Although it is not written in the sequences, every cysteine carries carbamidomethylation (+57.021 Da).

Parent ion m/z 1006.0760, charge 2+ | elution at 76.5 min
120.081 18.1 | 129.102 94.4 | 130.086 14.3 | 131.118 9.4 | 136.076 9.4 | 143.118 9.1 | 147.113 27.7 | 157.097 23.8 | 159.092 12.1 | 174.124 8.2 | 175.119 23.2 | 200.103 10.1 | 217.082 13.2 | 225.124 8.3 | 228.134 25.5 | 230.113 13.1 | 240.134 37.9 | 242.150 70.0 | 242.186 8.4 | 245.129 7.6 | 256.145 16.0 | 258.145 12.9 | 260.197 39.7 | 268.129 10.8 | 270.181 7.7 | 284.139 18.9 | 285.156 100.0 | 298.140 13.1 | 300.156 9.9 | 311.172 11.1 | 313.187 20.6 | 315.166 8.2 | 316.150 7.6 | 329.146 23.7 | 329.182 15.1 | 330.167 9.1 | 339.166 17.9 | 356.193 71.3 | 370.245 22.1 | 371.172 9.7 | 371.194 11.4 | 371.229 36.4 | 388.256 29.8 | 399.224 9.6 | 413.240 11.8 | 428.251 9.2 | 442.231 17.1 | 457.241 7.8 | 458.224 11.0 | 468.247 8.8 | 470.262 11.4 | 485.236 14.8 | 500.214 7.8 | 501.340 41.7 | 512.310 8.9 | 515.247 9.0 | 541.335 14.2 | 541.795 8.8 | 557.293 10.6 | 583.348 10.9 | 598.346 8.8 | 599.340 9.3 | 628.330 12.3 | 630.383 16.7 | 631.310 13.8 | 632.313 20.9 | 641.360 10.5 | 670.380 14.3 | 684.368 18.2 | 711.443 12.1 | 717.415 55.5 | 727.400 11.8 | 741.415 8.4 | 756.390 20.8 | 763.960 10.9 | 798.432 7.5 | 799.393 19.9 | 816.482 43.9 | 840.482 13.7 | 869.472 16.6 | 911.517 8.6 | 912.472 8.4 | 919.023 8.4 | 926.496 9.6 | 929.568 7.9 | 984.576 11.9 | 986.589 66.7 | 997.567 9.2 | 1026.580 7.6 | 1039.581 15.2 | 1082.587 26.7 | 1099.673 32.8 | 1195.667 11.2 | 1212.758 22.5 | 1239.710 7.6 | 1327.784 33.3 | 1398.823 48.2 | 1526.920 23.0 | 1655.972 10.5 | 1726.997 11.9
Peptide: (+43.01)-LQAEKADLLGIVSELQLK
Certainty: secure, 99%
Close rivals: n/a
Modifications: carbamylation on the N-terminus
Chemical formula: C89H155N23O29
Monoisotopic mass: 2010.1361 Da
Precursor error: +0.7 ppm
Intensity explained: 72%
Protein: Optineurin (OPTN, Q96CV9)
Protein positions: 150-167
Precursor neutral mass: 2010.137 Da
Peak assignments: 285.156 (b2), 129.102 (a1), 356.193 (b3), 242.150 (LQ internal), 986.589 (y9), 717.415 (y6), 1398.823 (y13), 816.482 (y7), 501.340 (y4), 260.197 (y2), 240.134 (EK-H2O internal), 371.229 (y3-NH3), 1327.784 (y12), 1099.673 (y10), 388.256 (y3), 147.113 (y1), 1082.587 (b10), 157.097 (b1), 329.146 (QAE internal), 1526.920 (y14), 1212.758 (y11), 370.245 (y3-H2O), 799.393 (b7), 684.368 (b6), 339.166 (b3-NH3), 630.383 (y5), 329.182 (AEK internal), 485.236 (b4), 130.086 (y1-NH3), 541.335 (y10-H2O²⁺), 217.082 (SE internal), 298.140 (VSE-H2O internal), 258.145 (EK internal), 1726.997 (y16), 413.240 (ADLL internal), 371.194 (ELQ internal), 1195.667 (b11), 311.172 (AEK-H2O internal), 458.224 (SELQ internal), 763.960 (y14²⁺), 268.129 (b2-NH3), 1655.972 (y15), 200.103 (QA internal), 300.156 (ADL internal), 399.224 (DLLG internal), 428.251 (KADL internal), 997.567 (parent-NH3²⁺), 330.167 (SEL internal), 541.795 (b10²⁺), 912.472 (b8), 919.023 (y17-H2O²⁺), 242.186 (y2-H2O), 315.166 (KAD internal), 929.568 (y8), 457.241 (a4), 270.181 (GIV internal), 316.150 (VSE internal)

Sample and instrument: Species sampled: Homo sapiens. Recorded for this sample: clinical group: histologically normal; time: adult; material: natural killer cells; extract: basic reversed-phase peptide fractionation; method: basic reversed-phase fractionation, LTQ Orbitrap Elite; fraction: 26. Enzyme: trypsin. Spectra were acquired by HCD fragmentation.